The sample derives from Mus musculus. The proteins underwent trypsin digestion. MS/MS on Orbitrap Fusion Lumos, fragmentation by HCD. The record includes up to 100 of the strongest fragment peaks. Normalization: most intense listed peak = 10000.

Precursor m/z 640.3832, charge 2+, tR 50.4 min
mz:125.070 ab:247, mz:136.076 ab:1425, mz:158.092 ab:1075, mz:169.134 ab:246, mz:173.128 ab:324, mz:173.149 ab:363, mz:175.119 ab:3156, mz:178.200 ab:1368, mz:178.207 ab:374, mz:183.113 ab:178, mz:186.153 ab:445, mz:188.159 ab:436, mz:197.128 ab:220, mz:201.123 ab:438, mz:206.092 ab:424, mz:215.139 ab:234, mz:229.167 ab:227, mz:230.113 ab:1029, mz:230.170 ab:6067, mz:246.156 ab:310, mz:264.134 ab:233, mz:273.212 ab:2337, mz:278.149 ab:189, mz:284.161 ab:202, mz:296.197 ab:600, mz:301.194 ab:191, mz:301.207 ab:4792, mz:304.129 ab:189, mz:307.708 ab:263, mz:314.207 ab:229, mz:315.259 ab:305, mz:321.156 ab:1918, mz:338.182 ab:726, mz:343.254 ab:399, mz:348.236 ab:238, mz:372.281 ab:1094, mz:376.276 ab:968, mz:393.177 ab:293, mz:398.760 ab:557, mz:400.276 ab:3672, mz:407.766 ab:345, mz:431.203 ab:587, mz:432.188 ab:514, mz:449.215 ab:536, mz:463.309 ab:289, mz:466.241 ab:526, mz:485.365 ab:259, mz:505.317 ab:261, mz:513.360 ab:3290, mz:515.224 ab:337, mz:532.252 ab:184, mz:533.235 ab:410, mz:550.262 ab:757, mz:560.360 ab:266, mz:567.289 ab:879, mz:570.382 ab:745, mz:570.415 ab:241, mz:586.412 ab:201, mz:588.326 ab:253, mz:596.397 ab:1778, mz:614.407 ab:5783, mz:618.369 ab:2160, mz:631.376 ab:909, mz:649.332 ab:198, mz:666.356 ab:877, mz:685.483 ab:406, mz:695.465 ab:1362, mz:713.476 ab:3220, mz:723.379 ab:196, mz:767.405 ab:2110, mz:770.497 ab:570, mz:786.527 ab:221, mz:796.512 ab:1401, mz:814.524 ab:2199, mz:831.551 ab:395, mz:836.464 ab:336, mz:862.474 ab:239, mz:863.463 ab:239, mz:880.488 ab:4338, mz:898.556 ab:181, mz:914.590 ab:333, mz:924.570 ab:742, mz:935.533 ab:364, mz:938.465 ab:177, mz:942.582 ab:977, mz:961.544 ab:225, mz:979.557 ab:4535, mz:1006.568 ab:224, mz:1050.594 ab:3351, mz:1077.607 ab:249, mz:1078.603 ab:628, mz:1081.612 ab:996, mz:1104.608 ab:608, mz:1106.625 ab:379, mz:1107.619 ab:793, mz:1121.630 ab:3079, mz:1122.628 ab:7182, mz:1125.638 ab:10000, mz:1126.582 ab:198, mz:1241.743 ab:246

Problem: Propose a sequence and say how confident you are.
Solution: (tmt)-AVLTVTQYR - 99%

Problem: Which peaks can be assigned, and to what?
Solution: 136.076 -> immonium Y; 158.092 -> y1-NH3; 173.128 -> int. TV-CO; 175.119 -> y1; 183.113 -> int. TV-H2O; 197.128 -> int. LT-H2O; 201.123 -> int. TV; 215.139 -> int. LT; 230.113 -> int. TQ; 230.170 -> whole tag; 273.212 -> a1; 296.197 -> int. VLT-H2O; 301.207 -> b1; 314.207 -> int. VLT; 321.156 -> y2-NH3; 338.182 -> y2; 372.281 -> a2; 393.177 -> int. TQY; 400.276 -> b2; 449.215 -> y3-NH3; 466.241 -> y3; 485.365 -> a3; 513.360 -> b3; 550.262 -> y4-NH3; 567.289 -> y4; 586.412 -> a4; 596.397 -> b4-H2O; 614.407 -> b4; 631.376 -> p-H2O^2; 649.332 -> y5-NH3; 666.356 -> y5; 685.483 -> a5; 695.465 -> b5-H2O; 713.476 -> b5; 767.405 -> y6; 786.527 -> a6; 796.512 -> b6-H2O; 814.524 -> b6; 862.474 -> y7-H2O; 863.463 -> y7-NH3; 880.488 -> y7; 914.590 -> a7; 924.570 -> b7-H2O; 942.582 -> b7; 961.544 -> y8-H2O; 979.557 -> y8